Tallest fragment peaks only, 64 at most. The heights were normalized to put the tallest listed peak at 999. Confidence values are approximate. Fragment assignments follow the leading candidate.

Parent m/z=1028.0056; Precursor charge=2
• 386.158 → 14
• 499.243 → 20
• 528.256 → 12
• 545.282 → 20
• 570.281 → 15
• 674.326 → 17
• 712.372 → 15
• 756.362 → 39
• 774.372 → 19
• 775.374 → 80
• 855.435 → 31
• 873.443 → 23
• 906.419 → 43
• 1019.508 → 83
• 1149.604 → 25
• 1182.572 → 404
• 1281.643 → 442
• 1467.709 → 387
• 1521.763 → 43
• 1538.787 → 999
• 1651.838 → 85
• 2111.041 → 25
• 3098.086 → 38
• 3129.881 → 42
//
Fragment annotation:
b3-H2O	386.158
b4-H2O	499.243
y5-NH3	528.256
y5	545.282
b5-H2O	570.281
y6	674.326
b6-H2O	756.362
b6	774.372
y7	775.374
b7-H2O	855.435
b7	873.443
y8	906.419
y9	1019.508
b9	1149.604
y10	1182.572
y11	1281.643
y12	1467.709
y14	1651.838
Match: EHHIAWVYLMTEQGGQR - 0.99
Calculated mass: 2053.9792 Da
Precursor mass error: +8.5 ppm
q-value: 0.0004
Protein match: Desulfoferrodoxin (rbo, Q18A22)
Location: 74-90
Observed mass: 2053.997 Da
Residues whose order the peaks leave open: E1-H3, I4-A5, Q13-R17

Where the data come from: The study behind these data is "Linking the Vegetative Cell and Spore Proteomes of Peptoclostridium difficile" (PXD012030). This one is from Clostridioides difficile 630. Experimental condition: strain: 630; method: 15N metabolic labelling; ZIC-HILIC fractionation; nanoLC FT-ICR MS/MS. The protease here was trypsin.